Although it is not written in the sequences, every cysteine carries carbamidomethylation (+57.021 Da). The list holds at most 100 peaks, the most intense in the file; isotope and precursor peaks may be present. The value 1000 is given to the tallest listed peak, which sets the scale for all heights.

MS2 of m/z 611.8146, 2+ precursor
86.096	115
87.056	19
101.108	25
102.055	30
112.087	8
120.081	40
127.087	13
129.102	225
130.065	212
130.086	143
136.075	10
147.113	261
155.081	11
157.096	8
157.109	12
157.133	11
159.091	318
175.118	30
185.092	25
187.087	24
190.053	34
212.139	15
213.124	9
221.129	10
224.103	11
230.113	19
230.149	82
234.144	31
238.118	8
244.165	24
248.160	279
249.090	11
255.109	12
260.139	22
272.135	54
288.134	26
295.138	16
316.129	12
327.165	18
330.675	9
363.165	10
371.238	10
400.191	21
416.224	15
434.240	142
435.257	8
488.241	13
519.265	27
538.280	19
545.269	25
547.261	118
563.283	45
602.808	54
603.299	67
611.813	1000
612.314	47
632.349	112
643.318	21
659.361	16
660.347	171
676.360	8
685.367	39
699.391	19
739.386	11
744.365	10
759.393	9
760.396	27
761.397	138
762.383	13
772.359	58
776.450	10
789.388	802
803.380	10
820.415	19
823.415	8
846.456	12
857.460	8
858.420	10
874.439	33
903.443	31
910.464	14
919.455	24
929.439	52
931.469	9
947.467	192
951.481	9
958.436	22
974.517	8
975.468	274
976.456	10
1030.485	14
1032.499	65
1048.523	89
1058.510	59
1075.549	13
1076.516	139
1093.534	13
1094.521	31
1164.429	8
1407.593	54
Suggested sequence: RDQFIEWTK - 99%
Elemental formula: C56H83N15O16 | Calculated monoisotopic mass: 1221.6142 Da | Precursor error: +0.3 ppm | Share of listed intensity explained: 81% | Cleavages seen: 7 of 8 | Organism: Sordaria macrospora | Neutral mass: 1221.615 Da
Fragment matches: 611.81 = p^2+, 789.39 = b6, 159.09 = imm(W), 248.16 = y2, 975.47 = b7, 147.11 = y1, 129.10 = y1-H2O, 947.47 = a7, 660.35 = b5, 130.09 = y1-NH3, 434.24 = y3, 1076.52 = b8, 761.40 = a6, 547.26 = b4, 86.10 = imm(L/I), 632.35 = a5, 1048.52 = a8, 230.15 = y2-H2O, 603.30 = p-NH3^2+, 1058.51 = b8-H2O, 772.36 = b6-NH3, 602.81 = p-H2O^2+, 272.14 = b2, 612.31 = p^2+ isotope, 563.28 = y4, 120.08 = imm(F), 102.06 = imm(E), 519.27 = a4, 288.13 = internal-WT, 545.27 = y4-H2O, 101.11 = imm(K), 958.44 = b7-NH3, 260.14 = internal-WT-CO, 643.32 = b5-NH3, 400.19 = b3, 416.22 = y3-H2O, 488.24 = b7^2+, 316.13 = internal-EW, 255.11 = b2-NH3, 330.68 = b5^2+, 112.09 = imm(R-NH3), 676.36 = y5

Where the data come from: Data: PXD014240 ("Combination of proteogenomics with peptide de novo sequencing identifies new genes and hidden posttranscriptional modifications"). Material from Sordaria macrospora was analysed. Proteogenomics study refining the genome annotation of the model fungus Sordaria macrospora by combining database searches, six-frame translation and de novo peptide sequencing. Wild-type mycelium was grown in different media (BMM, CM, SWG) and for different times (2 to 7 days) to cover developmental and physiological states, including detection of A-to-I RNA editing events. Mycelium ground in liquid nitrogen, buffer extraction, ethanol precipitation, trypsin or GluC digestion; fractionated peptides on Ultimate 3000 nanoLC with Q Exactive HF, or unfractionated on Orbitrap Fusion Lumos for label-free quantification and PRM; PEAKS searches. Sample details: strain: R19027 (wild type); genotype: wild type; genome: PRJNA391581; material: mycelium; time: 7 days; medium: BMM liquid medium; method: trypsin digestion, pH 8. Digestion of the proteins employed trypsin.